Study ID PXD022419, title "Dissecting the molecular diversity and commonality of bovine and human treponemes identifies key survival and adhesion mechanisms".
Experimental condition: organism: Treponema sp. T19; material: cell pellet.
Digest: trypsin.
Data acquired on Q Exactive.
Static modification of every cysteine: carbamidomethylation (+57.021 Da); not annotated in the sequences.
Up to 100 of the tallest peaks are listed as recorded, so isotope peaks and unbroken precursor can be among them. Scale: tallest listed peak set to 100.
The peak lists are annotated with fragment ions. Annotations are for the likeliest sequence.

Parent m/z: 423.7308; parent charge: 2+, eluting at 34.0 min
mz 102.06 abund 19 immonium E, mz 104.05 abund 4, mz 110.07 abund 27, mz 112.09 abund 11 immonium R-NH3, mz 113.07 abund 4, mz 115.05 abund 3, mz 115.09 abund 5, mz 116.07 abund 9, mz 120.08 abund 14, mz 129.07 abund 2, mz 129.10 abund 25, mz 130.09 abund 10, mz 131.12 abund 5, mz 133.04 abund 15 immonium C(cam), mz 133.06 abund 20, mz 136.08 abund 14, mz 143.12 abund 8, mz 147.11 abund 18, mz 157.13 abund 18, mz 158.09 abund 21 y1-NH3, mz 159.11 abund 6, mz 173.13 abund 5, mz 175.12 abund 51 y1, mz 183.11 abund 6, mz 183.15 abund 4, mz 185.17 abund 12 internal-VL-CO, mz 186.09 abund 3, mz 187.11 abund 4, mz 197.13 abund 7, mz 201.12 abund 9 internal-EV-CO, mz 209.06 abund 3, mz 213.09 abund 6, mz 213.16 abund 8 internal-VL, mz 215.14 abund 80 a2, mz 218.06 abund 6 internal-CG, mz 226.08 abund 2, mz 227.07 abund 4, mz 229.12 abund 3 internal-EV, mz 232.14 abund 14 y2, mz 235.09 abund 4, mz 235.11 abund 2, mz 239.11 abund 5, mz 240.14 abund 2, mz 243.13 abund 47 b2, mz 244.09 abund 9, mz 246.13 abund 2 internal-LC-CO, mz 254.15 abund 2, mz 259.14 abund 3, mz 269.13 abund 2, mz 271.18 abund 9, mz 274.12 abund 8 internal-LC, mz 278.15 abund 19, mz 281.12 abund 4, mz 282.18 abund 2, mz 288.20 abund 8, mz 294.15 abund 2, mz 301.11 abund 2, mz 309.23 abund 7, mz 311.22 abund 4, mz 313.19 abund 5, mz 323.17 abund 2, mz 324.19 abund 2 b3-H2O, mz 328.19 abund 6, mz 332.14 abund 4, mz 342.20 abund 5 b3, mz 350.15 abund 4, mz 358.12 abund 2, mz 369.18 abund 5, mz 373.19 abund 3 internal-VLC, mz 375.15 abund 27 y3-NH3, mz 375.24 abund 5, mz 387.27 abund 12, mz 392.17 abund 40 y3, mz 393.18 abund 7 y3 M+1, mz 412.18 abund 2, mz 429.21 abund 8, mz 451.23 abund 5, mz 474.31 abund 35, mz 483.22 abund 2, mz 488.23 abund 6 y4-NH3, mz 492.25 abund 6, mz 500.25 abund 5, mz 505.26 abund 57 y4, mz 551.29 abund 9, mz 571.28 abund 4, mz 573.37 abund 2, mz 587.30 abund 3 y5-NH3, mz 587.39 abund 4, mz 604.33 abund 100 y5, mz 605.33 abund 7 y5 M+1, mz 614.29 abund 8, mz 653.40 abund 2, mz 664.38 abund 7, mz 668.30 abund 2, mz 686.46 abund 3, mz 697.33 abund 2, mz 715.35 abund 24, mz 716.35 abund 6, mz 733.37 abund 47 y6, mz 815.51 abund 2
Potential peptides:
  LEVLCGR (prob. 0.99)
Mods: only the fixed ones
Matched intensity: 55%
Cleavages seen: 6 of 6
Order taken from the database: none
Probably co-isolated: KDNAAANLSVLR, charge 3, m/z 424.58; its peaks: 288.20 y2, 387.27 y3, 429.21 b4, 474.31 y4, 500.25 b5, 571.28 b6, 587.39 y5